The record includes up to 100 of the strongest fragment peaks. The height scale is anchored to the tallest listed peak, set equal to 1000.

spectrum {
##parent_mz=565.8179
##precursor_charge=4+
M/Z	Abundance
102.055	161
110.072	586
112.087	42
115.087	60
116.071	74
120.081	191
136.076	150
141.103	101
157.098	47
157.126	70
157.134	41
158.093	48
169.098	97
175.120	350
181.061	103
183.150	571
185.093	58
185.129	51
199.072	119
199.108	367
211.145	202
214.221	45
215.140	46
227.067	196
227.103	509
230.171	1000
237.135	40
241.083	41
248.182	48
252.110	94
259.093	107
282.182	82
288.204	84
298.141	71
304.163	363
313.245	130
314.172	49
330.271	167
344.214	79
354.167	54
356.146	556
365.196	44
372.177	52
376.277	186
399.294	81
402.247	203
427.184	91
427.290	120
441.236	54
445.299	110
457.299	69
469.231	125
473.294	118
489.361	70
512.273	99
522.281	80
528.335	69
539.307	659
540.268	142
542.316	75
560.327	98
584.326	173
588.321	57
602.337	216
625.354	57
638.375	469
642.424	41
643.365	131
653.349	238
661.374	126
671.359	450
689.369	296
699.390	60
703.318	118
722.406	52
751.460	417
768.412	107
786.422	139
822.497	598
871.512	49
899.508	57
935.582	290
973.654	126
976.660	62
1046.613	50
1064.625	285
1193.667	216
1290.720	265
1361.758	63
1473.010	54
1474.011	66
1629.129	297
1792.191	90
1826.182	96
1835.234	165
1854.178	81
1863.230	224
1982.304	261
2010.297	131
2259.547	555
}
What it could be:
1. EDK(tmt)SPIAPEELALVHNLR	99%
Modifications: a TMT 6/10/11-plex tag on K3
Elemental formula: C97[13C]4H167N26[15N]O31
Theoretical neutral mass: 2259.2426 Da
Precursor error: -0.0 ppm
Intensity explained: 55%
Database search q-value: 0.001
Taxon: Homo sapiens
Measured neutral mass: 2259.242 Da
Residues whose order the peaks leave open: E1-K3
Assigned peaks:
intact tag: 230.171
y4: 539.307
y7: 822.497
imm H: 110.072
int. PEE: 356.146
y5: 638.375
b4-H2O: 671.359
y6: 751.460
y1: 175.120
b4: 689.369
y8: 935.582
y9: 1064.625
y11: 1290.720
int. PEELAL: 653.349
b3: 602.337
y10: 1193.667
y3: 402.247
b2-H2O: 227.067
b3-H2O: 584.326
a1: 102.055
int. PEELA: 540.268
b5: 786.422
a4: 661.374
int. PEEL: 469.231
b5-H2O: 768.412
int. DK(tmt)S: 560.327
int. APEE: 427.184
y2: 288.204
int. PIA: 282.182
y4-NH3: 522.281
int. DK(tmt)S-H2O: 542.316
int. APE: 298.141
y12: 1361.758
b6: 899.508
int. EEL-H2O: 354.167
int. EEL: 372.177
y9-H2O: 1046.613
int. ELA: 314.172
a6: 871.512
y1-NH3: 158.093
int. HNL: 365.196
imm R-NH3: 112.087

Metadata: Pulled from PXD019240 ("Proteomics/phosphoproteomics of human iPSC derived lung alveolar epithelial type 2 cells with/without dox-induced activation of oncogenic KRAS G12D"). The origin of the sample is Homo sapiens. Sample details: strain: iPSC line with NKX2-1 GFP and SFTPC tdTomato reporters; material: iPSC-derived alveolar epithelial type 2 cells; genotype: doxycycline-inducible KRAS G12D in AAVS1; extract: whole proteome; tmt mix: doxycycline vs vehicle. The protein sample was treated with trypsin for digestion. The instrument in this experiment was Q Exactive HF-X. Note that fragments of known charge are reported as if singly charged.